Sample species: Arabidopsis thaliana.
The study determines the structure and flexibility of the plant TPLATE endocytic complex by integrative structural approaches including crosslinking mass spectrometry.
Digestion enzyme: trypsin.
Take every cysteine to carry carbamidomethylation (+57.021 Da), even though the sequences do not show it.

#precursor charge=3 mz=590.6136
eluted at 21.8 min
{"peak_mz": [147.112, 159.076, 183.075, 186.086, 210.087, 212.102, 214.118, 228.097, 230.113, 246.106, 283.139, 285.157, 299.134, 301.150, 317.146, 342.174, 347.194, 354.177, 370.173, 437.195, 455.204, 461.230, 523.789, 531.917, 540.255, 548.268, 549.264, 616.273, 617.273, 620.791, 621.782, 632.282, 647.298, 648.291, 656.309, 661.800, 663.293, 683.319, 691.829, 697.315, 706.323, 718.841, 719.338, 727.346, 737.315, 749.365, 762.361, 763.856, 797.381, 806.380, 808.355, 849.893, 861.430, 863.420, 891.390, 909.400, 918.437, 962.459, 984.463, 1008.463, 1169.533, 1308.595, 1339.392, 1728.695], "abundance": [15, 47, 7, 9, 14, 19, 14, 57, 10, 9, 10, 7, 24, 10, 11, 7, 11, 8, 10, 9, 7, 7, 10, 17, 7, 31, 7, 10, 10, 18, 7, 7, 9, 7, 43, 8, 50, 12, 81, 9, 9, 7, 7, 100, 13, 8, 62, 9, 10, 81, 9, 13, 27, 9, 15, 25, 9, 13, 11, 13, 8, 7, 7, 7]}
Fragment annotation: none
What it could be: no confident match